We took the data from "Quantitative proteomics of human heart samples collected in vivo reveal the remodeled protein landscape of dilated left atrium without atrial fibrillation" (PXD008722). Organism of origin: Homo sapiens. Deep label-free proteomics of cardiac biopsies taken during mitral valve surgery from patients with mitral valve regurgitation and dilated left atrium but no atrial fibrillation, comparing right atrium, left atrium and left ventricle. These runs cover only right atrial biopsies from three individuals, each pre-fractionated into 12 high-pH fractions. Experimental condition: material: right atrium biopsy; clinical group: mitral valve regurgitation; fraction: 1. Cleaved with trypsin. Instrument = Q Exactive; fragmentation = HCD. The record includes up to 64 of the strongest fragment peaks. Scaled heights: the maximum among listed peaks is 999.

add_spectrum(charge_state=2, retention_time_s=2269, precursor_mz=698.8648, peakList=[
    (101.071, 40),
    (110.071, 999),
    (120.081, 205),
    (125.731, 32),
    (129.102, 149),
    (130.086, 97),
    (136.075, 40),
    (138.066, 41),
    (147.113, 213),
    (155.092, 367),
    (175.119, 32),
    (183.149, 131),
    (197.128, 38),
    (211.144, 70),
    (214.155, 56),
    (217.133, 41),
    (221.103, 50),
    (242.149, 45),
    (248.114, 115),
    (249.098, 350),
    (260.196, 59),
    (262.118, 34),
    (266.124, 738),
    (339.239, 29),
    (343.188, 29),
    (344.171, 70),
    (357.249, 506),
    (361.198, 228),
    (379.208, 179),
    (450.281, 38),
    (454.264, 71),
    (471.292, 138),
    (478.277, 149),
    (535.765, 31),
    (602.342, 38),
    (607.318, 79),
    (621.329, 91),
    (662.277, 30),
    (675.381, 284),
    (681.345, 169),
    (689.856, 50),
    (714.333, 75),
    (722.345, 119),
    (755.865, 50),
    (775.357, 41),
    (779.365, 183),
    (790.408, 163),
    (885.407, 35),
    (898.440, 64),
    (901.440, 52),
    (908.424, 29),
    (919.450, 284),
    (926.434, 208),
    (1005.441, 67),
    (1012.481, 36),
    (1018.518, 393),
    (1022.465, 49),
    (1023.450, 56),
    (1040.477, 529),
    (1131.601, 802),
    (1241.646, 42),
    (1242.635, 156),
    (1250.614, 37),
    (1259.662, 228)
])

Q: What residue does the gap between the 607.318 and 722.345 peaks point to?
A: Observed difference: 115.027. Matching residue: aspartate (D). Residue mass: 115.027.

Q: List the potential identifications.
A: HQLVEDGFNPLK, very strong

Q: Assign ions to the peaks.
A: 101.07 Imm-Q | 110.07 Imm-H | 120.08 Imm-F | 129.10 y1-H2O | 130.09 y1-NH3 | 147.11 y1 | 183.15 int. PL-CO | 211.14 int. PL | 214.16 int. QL-CO | 242.15 int. QL | 248.11 b2-H2O | 249.10 b2-NH3 | 260.20 y2 | 262.12 int. FN | 266.12 b2 | 339.24 y3-H2O | 357.25 y3 | 361.20 b3-H2O | 379.21 b3 | 450.28 a4 | 454.26 y4-NH3 | 471.29 y4 | 478.28 b4 | 607.32 b5 | 621.33 y11-H2O(2+) | 675.38 y6 | 689.86 parent-H2O(2+) | 722.35 b6 | 779.37 b7 | 790.41 y7 | 898.44 a8 | 901.44 y8-H2O | 908.42 b8-H2O | 919.45 y8 | 926.43 b8 | 1012.48 a9 | 1018.52 y9 | 1022.47 b9-H2O | 1023.45 b9-NH3 | 1040.48 b9 | 1131.60 y10 | 1241.65 y11-H2O | 1242.64 y11-NH3 | 1250.61 b11 | 1259.66 y11

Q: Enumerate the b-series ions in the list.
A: b2, b3, b4, b5, b6, b7, b8, b9 and b11.